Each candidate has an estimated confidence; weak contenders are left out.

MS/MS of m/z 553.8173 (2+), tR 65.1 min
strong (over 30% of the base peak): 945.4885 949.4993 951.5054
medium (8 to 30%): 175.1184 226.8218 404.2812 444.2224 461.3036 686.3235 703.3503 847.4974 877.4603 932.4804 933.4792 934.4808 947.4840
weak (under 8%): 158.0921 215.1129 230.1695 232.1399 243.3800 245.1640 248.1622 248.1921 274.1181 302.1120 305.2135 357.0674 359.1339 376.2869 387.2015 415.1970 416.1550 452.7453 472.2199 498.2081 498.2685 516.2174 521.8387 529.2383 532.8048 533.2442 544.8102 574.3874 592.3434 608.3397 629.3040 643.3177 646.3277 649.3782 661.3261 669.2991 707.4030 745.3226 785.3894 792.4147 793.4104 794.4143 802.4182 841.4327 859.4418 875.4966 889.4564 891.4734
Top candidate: [+304.2071]-VGIN[-17.0265]GFGR - 0.70
Neutral mass: 1105.620 Da
Peak labels:
158.0921 y1-NH3
175.1184 y1
215.1129 y2-NH3
232.1399 y2
302.1120 int N[-17.0265]GF
305.2135 cleaved tag
359.1339 int N[-17.0265]GFG
376.2869 a1
404.2812 b1
415.1970 int IN[-17.0265]GF
461.3036 b2
516.2174 y5-NH3
533.2442 y5
544.8102 prec-H2O++
574.3874 b3
629.3040 y6-NH3
646.3277 y6
686.3235 y7-NH3
703.3503 y7
847.4974 a6
875.4966 b6

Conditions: The protein sample was treated with trypsin for digestion. The data come from Orbitrap Fusion Lumos.